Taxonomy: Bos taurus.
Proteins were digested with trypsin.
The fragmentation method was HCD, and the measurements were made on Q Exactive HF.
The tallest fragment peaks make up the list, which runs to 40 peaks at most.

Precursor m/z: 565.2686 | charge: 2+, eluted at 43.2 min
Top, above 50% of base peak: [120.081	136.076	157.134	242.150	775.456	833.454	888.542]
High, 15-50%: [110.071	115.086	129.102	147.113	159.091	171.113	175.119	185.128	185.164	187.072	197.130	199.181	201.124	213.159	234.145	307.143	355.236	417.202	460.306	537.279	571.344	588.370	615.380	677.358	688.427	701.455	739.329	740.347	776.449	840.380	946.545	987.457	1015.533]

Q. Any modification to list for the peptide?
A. None to report.

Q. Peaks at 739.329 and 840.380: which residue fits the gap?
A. With a residue mass of 101.048, threonine (T) matches the gap of 101.051.

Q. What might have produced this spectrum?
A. AAFTSDGWFK (99%)

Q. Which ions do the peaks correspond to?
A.
mz,ion
120.08,immonium F
147.11,y1
840.38,y7
159.09,immonium W
129.10,y1-H2O
739.33,y6
987.46,y8
115.09,a2
537.28,y4